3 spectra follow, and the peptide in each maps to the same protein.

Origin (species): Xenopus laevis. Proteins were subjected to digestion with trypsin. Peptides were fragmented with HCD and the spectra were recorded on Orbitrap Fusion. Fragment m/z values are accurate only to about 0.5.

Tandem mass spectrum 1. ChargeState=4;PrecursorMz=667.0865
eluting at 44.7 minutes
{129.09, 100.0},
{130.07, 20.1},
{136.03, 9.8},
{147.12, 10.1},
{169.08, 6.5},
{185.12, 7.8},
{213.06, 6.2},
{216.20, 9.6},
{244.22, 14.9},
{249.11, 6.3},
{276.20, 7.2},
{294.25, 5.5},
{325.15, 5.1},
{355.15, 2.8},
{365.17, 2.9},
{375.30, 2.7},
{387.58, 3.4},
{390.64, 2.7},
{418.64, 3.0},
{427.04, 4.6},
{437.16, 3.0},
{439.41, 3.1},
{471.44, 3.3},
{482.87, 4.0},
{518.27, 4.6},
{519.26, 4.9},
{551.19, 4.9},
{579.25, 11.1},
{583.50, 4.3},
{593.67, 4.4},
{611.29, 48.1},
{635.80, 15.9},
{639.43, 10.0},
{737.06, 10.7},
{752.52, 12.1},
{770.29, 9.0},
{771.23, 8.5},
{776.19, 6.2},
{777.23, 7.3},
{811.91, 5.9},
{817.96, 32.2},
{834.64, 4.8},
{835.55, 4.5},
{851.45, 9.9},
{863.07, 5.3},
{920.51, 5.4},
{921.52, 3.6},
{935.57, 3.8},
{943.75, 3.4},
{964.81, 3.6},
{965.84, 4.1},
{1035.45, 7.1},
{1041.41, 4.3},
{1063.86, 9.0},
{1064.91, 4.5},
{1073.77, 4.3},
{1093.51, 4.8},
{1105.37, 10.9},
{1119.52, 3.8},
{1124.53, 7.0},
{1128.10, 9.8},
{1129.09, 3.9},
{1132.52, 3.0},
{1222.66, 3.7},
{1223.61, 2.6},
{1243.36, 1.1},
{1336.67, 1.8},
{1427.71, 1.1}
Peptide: SKPVKGDDNGQGFLEELAFDRQSK 99%
Marked peaks:
y1-H2O	129.09
y1	147.12
b2	216.20
b9^2	471.44
y8^2	482.87
y4	518.27
b6-H2O	579.25
y20^3	752.52
y13^2	770.29
y7	851.45
y15^2	863.07
b18^2	943.75
y19^2	1063.86
y9	1093.51
y10	1222.66
y10 iso1	1223.61

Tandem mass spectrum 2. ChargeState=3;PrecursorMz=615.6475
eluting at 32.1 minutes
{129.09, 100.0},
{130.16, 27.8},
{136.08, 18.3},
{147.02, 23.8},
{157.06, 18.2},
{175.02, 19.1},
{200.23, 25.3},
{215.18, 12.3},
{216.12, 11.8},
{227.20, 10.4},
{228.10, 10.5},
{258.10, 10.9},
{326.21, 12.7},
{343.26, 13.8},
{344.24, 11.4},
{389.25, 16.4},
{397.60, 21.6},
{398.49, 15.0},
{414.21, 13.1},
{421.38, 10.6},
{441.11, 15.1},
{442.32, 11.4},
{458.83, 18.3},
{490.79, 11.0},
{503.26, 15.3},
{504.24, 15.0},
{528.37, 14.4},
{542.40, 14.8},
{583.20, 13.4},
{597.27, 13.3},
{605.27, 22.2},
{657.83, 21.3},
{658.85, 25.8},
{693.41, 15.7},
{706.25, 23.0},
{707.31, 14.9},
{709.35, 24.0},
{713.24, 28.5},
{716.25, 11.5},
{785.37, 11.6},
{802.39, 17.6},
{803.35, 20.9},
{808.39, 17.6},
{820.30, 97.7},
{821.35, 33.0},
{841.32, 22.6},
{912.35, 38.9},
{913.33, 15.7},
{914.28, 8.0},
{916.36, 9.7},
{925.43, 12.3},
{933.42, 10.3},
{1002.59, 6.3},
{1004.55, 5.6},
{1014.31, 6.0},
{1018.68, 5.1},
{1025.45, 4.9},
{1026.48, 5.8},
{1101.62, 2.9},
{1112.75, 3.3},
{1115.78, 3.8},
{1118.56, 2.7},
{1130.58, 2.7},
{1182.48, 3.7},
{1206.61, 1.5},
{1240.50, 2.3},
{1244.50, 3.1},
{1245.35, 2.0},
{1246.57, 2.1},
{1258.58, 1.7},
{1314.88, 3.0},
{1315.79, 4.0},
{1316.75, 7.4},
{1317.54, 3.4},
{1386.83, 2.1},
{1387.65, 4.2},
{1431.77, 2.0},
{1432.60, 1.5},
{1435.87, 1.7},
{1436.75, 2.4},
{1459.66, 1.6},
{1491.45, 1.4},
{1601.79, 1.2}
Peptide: AKPLDDSNAINTTDLEK 99%
Marked peaks:
y1-H2O	129.09
y1	147.02
y2-H2O	258.10
y3	389.25
b8^2	421.38
y9^2	503.26
y5	605.27
y6	706.25
y13-H2O^2 or b7-H2O	709.35
b15^2	785.37
y7-H2O	802.39
y7-NH3	803.35
y7	820.30
y7 iso1	821.35
b8	841.32
b9	912.35
b9 iso1	913.33
y8-NH3	916.36
y8	933.42
y9	1004.55
b10	1025.45
y10	1118.56
b12	1240.50

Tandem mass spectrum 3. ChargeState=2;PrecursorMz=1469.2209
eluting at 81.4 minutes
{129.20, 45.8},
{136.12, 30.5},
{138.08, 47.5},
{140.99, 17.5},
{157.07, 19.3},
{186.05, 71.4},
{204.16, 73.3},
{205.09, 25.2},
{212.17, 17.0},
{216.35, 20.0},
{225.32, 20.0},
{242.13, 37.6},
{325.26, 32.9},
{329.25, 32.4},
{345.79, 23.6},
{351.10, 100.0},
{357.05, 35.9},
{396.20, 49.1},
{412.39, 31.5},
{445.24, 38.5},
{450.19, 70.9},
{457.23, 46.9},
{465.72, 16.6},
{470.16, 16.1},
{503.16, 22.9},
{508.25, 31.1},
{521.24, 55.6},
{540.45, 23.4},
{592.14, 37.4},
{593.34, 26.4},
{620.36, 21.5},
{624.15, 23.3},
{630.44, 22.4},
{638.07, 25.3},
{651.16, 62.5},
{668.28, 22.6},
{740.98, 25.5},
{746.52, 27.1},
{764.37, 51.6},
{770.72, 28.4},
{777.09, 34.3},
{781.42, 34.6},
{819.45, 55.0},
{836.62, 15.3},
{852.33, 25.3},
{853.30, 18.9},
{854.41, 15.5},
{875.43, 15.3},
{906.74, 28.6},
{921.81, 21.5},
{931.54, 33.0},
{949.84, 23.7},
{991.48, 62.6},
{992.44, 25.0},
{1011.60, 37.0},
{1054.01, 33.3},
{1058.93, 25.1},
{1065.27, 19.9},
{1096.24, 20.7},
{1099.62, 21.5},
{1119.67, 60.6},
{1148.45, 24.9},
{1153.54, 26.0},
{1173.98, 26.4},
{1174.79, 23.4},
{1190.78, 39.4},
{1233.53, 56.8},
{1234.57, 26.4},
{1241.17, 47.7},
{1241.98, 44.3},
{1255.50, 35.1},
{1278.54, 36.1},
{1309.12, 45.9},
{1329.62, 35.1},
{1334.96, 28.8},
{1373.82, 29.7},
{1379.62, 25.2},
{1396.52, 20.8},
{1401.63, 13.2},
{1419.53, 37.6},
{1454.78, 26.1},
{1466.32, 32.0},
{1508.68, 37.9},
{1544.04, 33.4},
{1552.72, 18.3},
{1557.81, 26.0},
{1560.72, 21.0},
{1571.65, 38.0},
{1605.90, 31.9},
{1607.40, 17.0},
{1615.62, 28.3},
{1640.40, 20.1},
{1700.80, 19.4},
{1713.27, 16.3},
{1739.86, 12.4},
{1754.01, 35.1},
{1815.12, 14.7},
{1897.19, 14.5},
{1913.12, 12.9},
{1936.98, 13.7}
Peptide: AGISQPNIASSGFTNNTSAQGDNLAAVFGK 99%
Marked peaks:
b2 or y1-H2O	129.20
y2-H2O	186.05
y2	204.16
b3	242.13
b4	329.25
y3	351.10
y4	450.19
b5	457.23
y5-H2O	503.16
y5	521.24
y6	592.14
b7	668.28
b8-NH3	764.37
b8	781.42
y8	819.45
b9	852.33
y10	991.48
y10 iso1	992.44
y11	1119.67
y12	1190.78
y25^2	1241.17

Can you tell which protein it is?
Nuclear pore complex protein Nup153 (ranbp2.L, A0A8J1MB46).